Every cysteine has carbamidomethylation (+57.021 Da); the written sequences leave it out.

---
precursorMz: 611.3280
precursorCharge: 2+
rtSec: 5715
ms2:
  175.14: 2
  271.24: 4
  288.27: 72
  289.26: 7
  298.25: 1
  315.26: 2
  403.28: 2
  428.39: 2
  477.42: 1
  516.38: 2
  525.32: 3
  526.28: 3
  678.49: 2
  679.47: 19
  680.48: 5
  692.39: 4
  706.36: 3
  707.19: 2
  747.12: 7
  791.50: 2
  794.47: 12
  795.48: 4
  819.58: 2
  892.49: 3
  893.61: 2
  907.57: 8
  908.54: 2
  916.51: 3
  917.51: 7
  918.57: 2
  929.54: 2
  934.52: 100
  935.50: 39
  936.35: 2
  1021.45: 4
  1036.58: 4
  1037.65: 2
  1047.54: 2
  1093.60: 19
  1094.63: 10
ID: KGELDYLDLR (prob. 50%); else KGELDYIDLR (prob. 50%)
Mass alone cannot separate the I and L versions.
Measured neutral mass: 1220.641 Da
Identified fragments, assuming the first:
175.14 → y1
271.24 → y2-NH3
288.27 → y2
315.26 → b3
403.28 → y3
428.39 → b4
516.38 → y4
525.32 → b5-H2O
526.28 → b5-NH3
679.47 → y5
680.48 → y5 isotope
706.36 → b6
707.19 → b6 isotope
794.47 → y6
795.48 → y6 isotope
819.58 → b7
907.57 → y7
908.54 → y7 isotope
916.51 → b8-H2O
917.51 → b8-NH3
918.57 → b8-NH3 isotope
934.52 → b8
935.50 → b8 isotope
1036.58 → y8
1037.65 → y8 isotope
1093.60 → y9
1094.63 → y9 isotope

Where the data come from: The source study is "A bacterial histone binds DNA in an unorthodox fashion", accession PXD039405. The sample: organism: Bdellovibrio bacteriovorus; material: cells; extract: sucrose gradient top fraction (soluble cytosolic proteins); method: LTQ Orbitrap Velos, CID, 120 min stepped gradient. Digestion: trypsin. Peptides were fragmented with CID. Fragments were measured at unit resolution, so match them within 0.5 m/z.